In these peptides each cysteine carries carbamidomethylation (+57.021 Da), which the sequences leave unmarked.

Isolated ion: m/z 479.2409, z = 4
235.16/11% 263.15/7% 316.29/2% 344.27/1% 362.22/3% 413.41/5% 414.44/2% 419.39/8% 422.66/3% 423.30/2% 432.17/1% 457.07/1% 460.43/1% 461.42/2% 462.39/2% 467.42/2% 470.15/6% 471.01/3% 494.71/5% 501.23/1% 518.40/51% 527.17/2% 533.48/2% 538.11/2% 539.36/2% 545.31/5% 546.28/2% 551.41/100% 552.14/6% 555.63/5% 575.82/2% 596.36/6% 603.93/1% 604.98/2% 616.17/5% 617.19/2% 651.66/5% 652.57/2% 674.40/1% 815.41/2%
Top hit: DFVALCQKDPDVLHEK (probable, 90%)
Precursor error: -0.4 ppm
Matched intensity: 68%
Cleavages seen: 4 of 15
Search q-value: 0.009
Stretches of unproven order: D1-F2, A4-D9, P10-L13, H14-K16
Ions assigned: a2 235.16; b2 263.15; b3 362.22; y3 413.41; y3 isotope 414.44; y7++ 419.39; y13+++ 518.40; y14+++ 551.41

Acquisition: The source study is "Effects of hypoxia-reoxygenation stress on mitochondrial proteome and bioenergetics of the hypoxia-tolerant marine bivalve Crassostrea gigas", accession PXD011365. The specimen is from Magallana gigas. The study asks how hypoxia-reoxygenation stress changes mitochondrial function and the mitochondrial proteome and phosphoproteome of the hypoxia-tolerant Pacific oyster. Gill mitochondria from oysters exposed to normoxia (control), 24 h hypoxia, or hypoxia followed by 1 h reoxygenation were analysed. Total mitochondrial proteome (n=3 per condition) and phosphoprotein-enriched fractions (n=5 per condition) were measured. Gill mitochondria isolated; total proteins separated by 1D PAGE and in-gel trypsin digested (LTQ Orbitrap Classic), or phosphoproteins enriched with Pro-Q Diamond, short 1D PAGE cleanup, in-gel digestion, StageTips; C18 nanoLC, data-dependent CID MS/MS on LTQ Orbitrap Velos. Experimental condition: material: gill mitochondria; extract: phosphoprotein-enriched mitochondrial proteins. For digestion, trypsin was used. Spectra were acquired by CID fragmentation. The fragment scans are low resolution (about ±0.5 m/z).